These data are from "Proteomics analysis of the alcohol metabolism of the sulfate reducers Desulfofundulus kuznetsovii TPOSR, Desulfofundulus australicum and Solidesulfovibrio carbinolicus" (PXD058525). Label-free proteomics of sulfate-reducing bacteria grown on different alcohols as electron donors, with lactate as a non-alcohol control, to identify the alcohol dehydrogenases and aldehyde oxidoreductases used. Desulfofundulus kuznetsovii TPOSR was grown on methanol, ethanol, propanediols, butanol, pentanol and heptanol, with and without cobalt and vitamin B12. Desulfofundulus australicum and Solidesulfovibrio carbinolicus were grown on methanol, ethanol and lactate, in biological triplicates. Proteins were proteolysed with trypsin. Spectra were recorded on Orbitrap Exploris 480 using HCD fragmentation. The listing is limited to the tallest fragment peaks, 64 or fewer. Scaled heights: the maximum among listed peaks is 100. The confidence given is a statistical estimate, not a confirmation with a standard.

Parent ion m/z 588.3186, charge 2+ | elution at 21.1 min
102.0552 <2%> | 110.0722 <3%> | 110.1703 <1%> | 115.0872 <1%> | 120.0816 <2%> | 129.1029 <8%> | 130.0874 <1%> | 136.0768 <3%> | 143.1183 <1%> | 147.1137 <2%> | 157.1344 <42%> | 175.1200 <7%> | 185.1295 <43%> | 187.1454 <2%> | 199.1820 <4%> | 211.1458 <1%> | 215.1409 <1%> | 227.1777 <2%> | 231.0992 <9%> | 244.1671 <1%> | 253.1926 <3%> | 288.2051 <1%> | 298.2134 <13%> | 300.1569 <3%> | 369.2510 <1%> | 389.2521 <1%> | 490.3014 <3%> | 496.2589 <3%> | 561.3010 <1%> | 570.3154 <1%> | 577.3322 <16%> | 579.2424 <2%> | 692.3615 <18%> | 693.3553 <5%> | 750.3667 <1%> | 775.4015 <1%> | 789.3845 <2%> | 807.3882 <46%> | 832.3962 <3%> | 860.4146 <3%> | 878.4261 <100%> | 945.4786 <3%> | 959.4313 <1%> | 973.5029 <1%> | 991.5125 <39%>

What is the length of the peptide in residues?
11 residues in total.

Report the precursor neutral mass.
The value is 1174.623 Da, the product of (m/z − 1.00728) and 2.

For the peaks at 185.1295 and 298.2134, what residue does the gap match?
A gap of 113.0839 fits leucine or isoleucine (L/I), residue mass 113.0841.

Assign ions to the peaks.
* 175.1200 = y1 +R
* 288.2051 = y2 +I
* 389.2521 = y3 +T
* 490.3014 = y4 +T
* 577.3322 = y5 +S
* 692.3615 = y6 +D
* 807.3882 = y7 +D
* 878.4261 = y8 +A
* 991.5125 = y9 +I
* 496.2589 = y9++
* 185.1295 = b2 +AL
* 298.2134 = b3 +I
* 369.2510 = b4 +A
* 789.3845 = y7-H2O
* 860.4146 = y8-H2O
* 973.5029 = y9-H2O
* 157.1344 = a2
* 187.1454 = TI-CO internal
* 199.1820 = LI-CO internal
* 215.1409 = TI internal
* 227.1777 = LI internal
* 300.1569 = IAD internal

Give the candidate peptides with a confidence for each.
ALIADDSTTIR [99%]

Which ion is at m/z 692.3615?
m/z 692.3615 is labelled y6, which refers to the last 6 residues (DSTTIR), charge 1+.

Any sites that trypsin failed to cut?
Missed cleavages: none.

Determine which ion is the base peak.
The signal at m/z 878.4261 corresponds to y8, namely the last 8 residues (ADDSTTIR), charge 1+.